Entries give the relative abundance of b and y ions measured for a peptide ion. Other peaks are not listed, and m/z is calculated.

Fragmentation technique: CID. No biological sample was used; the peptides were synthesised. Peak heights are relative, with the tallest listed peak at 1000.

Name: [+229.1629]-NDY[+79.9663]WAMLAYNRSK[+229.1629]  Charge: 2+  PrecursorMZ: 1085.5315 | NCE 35
344.213 [120] "b1"
376.276 [200] "y1"
459.240 [880] "b2"
463.308 [170] "y2"
484.280 [20] "y6^2+"
540.822 [20] "y7^2+"
606.342 [50] "y8^2+"
619.409 [130] "y3"
641.861 [40] "y9^2+"
702.270 [170] "b3"
733.452 [320] "y4"
854.381 [130] "b11^2+"
856.415 [960] "y11^2+"
888.349 [300] "b4"
896.515 [800] "y5"
897.897 [900] "b12^2+"
913.929 [100] "y12^2+"
959.386 [950] "b5"
967.552 [1000] "y6"
1090.427 [240] "b6"
1203.511 [600] "b7"
1211.677 [440] "y8"
1274.548 [520] "b8"
1282.714 [350] "y9"
1437.611 [160] "b9"
1468.793 [250] "y10"
1551.654 [70] "b10"
1707.755 [90] "b11"
1711.823 [500] "y11"
1794.787 [40] "b12"
1826.850 [160] "y12"

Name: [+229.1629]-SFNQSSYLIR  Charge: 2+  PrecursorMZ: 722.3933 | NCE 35
288.203 [70] "y2"
317.202 [260] "b1"
401.287 [80] "y3"
464.271 [240] "b2"
490.762 [60] "y8^2+"
564.350 [140] "y4"
578.314 [350] "b3"
651.382 [180] "y5"
706.372 [310] "b4"
738.414 [290] "y6"
793.404 [250] "b5"
866.473 [270] "y7"
880.436 [510] "b6"
980.516 [480] "y8"
1043.500 [880] "b7"
1127.584 [530] "y9"
1156.584 [1000] "b8"
1269.668 [640] "b9"

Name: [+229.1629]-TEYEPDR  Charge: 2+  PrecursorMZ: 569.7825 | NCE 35
175.119 [240] "y1"
331.218 [40] "b1"
387.199 [560] "y3"
460.260 [210] "b2"
516.241 [40] "y4"
623.324 [140] "b3"
679.305 [190] "y5"
752.366 [1000] "b4"
808.347 [60] "y6"
849.419 [10] "b5"
964.446 [630] "b6"

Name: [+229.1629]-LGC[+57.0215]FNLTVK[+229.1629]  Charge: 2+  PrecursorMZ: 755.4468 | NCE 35
343.254 [320] "b1"
345.242 [10] "y4^2+"
376.276 [1000] "y1"
400.276 [130] "b2"
475.344 [480] "y2"
560.306 [440] "b3"
576.392 [850] "y3"
689.476 [330] "y4"
707.375 [270] "b4"
803.519 [330] "y5"
821.418 [680] "b5"
934.502 [520] "b6"
950.587 [390] "y6"
1035.549 [590] "b7"
1110.618 [210] "y7"
1134.618 [700] "b8"
1167.639 [900] "y8"

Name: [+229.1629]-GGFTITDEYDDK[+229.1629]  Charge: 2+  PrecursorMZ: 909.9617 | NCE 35
287.192 [30] "b1"
344.213 [60] "b2"
376.276 [740] "y1"
491.303 [640] "y2"
592.329 [240] "b4"
606.330 [110] "y3"
705.413 [250] "b5"
769.393 [210] "y4"
806.461 [180] "b6"
898.436 [430] "y5"
921.488 [740] "b7"
1013.462 [140] "y6"
1050.531 [210] "b8"
1114.510 [420] "y7"
1213.594 [120] "b9"
1227.594 [170] "y8"
1328.642 [1000] "y9"
1443.648 [880] "b11"
1475.710 [30] "y10"
1532.732 [40] "y11"

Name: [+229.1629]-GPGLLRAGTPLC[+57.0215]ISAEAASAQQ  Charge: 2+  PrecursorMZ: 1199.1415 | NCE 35
441.266 [10] "b3"
504.241 [10] "y5"
554.350 [40] "b4"
575.278 [20] "y6"
631.893 [10] "b11^2+"
667.434 [50] "b5"
704.321 [20] "y7"
711.908 [60] "b12^2+"
768.450 [80] "b13^2+"
775.358 [10] "y8"
811.966 [80] "b14^2+"
823.535 [80] "b6"
847.485 [80] "b15^2+"
862.390 [20] "y9"
894.572 [40] "b7"
912.006 [390] "b16^2+"
922.470 [10] "y18^2+"
947.525 [560] "b17^2+"
951.594 [50] "b8"
975.474 [30] "y10"
979.012 [20] "y19^2+"
983.043 [660] "b18^2+"
1007.523 [20] "y20^2+"
1026.559 [400] "b19^2+"
1052.641 [420] "b9"
1056.049 [30] "y21^2+"
1062.078 [130] "b20^2+"
1126.107 [1000] "b21^2+"
1135.505 [390] "y11"
1149.694 [20] "b10"
1262.778 [100] "b11"
1345.642 [40] "y13"
1422.809 [30] "b12"
1535.893 [130] "b13"
1574.748 [10] "y16"
1622.925 [50] "b14"
1693.962 [50] "b15"
1730.849 [40] "y17"
1823.005 [90] "b16"
1843.933 [20] "y18"
1894.042 [60] "b17"
1965.079 [50] "b18"

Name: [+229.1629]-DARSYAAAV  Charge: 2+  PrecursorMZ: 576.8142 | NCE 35
189.123 [30] "y2"
330.187 [40] "b4^2+"
345.197 [320] "b1"
411.719 [50] "b5^2+"
416.234 [20] "b2"
447.238 [220] "b6^2+"
482.756 [650] "b7^2+"
518.275 [1000] "b8^2+"
659.367 [10] "b4"
737.394 [10] "y7"
808.431 [430] "y8"
822.431 [10] "b5"
893.468 [30] "b6"
964.505 [80] "b7"
1035.542 [30] "b8"